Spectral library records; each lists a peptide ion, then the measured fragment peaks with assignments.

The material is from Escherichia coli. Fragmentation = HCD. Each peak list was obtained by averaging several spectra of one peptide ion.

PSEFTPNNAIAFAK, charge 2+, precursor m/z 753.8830
101.071	19	?
102.055	25	imm E
110.072	44	?
120.081	99	imm F
129.102	46	y(1)-H2O
130.087	28	y(1)-NH3
136.076	51	?
147.113	52	y(1)
157.097	63	a(2)
158.092	15	?
167.082	63	b(2)-H2O
171.113	11	int(TP-CO)
175.087	62	?
175.119	41	?
185.092	76	b(2)
185.165	10	?
189.087	12	int(SE-CO)
191.118	11	?
197.129	9	?
199.072	9	int(SE-H2O)
199.108	11	int(TP)
199.181	10	?
200.140	11	y(2)-H2O
201.124	17	y(2)-NH3
212.103	23	int(PN)
217.082	30	int(SE)
218.150	44	y(2)
231.114	14	int(FT-H2O)
249.124	22	int(FT)
259.108	9	int(EF-H2O)
268.129	16	?
277.119	11	int(EF)
286.140	11	a(3)
296.124	92	b(3)-H2O
299.172	11	int(NAI)
314.135	84	b(3)
326.146	38	int(PNN)
356.127	32	?
364.150	17	int(SEF)
365.219	28	y(3)
369.188	15	?
380.155	18	?
397.183	81	int(PNNA)
415.187	9	?
433.209	27	a(4)
436.256	54	y(4)
461.203	28	b(4)
473.262	9	y(9)++
479.717	10	?
482.273	13	?
493.241	11	?
498.232	18	?
510.268	27	int(PNNAI)
544.242	23	b(5)-H2O
549.340	21	y(5)
562.251	15	b(5)
564.279	16	?
581.305	19	int(PNNAIA)
620.378	12	y(6)
734.421	10	y(7)
848.465	10	y(8)
945.517	100	y(9)
958.432	9	b(9)
1046.566	28	y(10)
Confidence: confident

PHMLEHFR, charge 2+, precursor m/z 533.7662
101.072	3	?
102.055	4	imm E
104.053	3	imm M
110.072	55	imm H
112.087	3	imm R-NH3
115.087	2	?
116.071	2	?
120.081	26	imm F
129.102	15	?
130.087	5	?
136.076	17	?
138.066	4	?
147.113	8	?
157.134	2	?
158.093	4	y(1)-NH3
159.077	6	?
159.092	4	?
162.103	9	?
166.061	38	?
171.113	3	?
173.129	6	?
175.119	26	y(1)
183.113	2	?
183.150	4	?
185.128	2	?
185.165	6	?
187.108	2	?
187.144	4	?
190.098	2	?
193.109	12	?
197.129	3	?
199.181	4	?
200.140	3	?
201.124	6	?
207.124	20	a(2)
213.160	5	?
215.139	7	?
217.109	3	b(2)-H2O
217.137	2	?
235.119	96	b(2)
241.112	4	int(HM-CO)
267.109	2	int(EH)
269.107	14	int(HM)
279.092	2	?
322.188	7	y(2)
364.181	4	?
366.160	8	b(3)
410.186	2	?
416.710	3	y(6)++
442.220	4	y(3)-NH3
459.246	17	y(3)
476.236	3	y(7)-H2O++
476.730	2	y(7)-NH3++
485.240	55	y(7)++
490.232	15	?
524.762	4	p-H2O++
588.288	14	y(4)
658.302	3	?
684.347	3	y(5)-NH3
701.373	49	y(5)
815.388	6	y(6)-NH3
832.414	100	y(6)
842.399	4	?
969.472	13	y(7)
Confidence: confident

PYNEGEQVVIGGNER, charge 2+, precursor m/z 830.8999
129.102	8	?
136.076	37	imm Y
175.119	48	y(1)
226.082	13	int(NE-H2O)
233.128	100	a(2)
244.092	20	int(NE)
261.123	43	b(2)
278.113	11	int(YN)
375.166	42	b(3)
407.155	6	int(YNE)
475.225	11	y(4)
476.216	8	a(4)
504.209	21	b(4)
515.221	9	y(5)-NH3
532.247	78	y(5)
645.331	58	y(6)
673.247	6	b(6)-NH3
690.273	8	b(6)
744.399	65	y(7)
801.306	7	b(7)-NH3
818.330	9	b(7)
843.468	35	y(8)
900.373	6	b(8)-NH3
917.399	8	b(8)
954.503	10	y(9)-NH3
971.528	34	y(9)
1100.569	13	y(10)
1157.590	52	y(11)
1268.623	7	y(12)-H2O
1286.634	20	y(12)
1383.652	7	y(13)-NH3
1400.676	37	y(13)
1563.740	9	y(14)
Confidence: confident

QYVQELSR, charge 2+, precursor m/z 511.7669
72.081	100	imm V
83.061	5	?
84.045	17	imm E-H2O
84.081	10	?
86.097	100	imm L/I
101.071	26	a(1)
102.055	7	imm E
104.053	23	?
110.072	18	?
112.087	5	imm R-NH3
120.081	14	?
129.102	23	?
136.076	34	imm Y
147.113	9	?
158.101	17	?
169.133	7	?
175.119	39	y(1)
199.180	27	?
201.123	6	int(LS)
203.121	52	?
205.116	5	?
214.118	5	?
215.139	13	int(EL-CO)
227.175	8	?
228.134	12	int(VQ)
231.116	9	?
243.133	7	int(EL)
245.124	8	y(2)-NH3
246.124	43	?
247.107	39	?
258.108	7	int(QE)
262.151	23	y(2)
264.134	34	a(2)
274.118	31	b(2)-H2O
275.100	6	b(2)-NH3
289.161	7	?
292.129	11	b(2)
307.666	13	y(5)-H2O++
322.159	5	?
346.176	6	?
373.187	8	b(3)-H2O
374.170	8	b(3)-NH3
375.235	28	y(3)
377.202	7	?
391.198	8	b(3)
468.245	11	?
494.247	7	?
502.761	94	p-H2O++
504.277	43	y(4)
586.295	10	?
614.326	8	y(5)-H2O
615.310	27	y(5)-NH3
627.301	5	?
628.301	6	?
632.336	72	y(5)
653.336	18	?
670.363	12	?
714.382	5	y(6)-NH3
731.404	72	y(6)
780.321	12	?
790.361	9	?
791.364	23	?
890.431	6	?
894.467	12	y(7)
Confidence: confident

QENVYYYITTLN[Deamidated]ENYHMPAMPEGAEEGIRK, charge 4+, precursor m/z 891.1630
249.159	23	?
298.176	10	?
299.138	43	int(YY-CO)
327.133	48	int(YY)
355.124	47	b(3)-NH3
372.150	25	b(3)
409.172	11	?
426.197	49	int(VYY)
453.207	16	b(4)-H2O
454.192	55	b(4)-NH3
471.220	25	b(4)
473.318	16	y(4)
490.197	24	int(YYY)
543.282	65	y(10)++
602.360	17	y(5)
617.256	29	b(5)-NH3
634.283	18	b(5)
659.238	15	?
692.848	20	y(13)++
731.404	15	y(6)
779.333	21	b(6)-H2O
780.323	25	b(6)-NH3
790.280	27	?
797.345	27	b(6)
859.460	38	y(8)
942.396	23	b(7)-H2O
943.391	23	b(7)-H2O isotope
960.407	25	b(7)
988.503	29	y(9)
1029.971	22	y(18)++
1085.554	96	y(10)
1087.495	60	?
1105.463	17	?
1144.027	29	y(20)++
1194.553	36	y(21)++
1245.077	60	y(22)++
1301.623	27	y(23)++
1383.653	24	?
1384.679	100	y(13)
1515.729	21	y(14)
Confidence: fairly confident
Other possibilities: QENVYYYITTLNEN[Deamidated]YHMPAMPEGAEEGIRK [doubtful]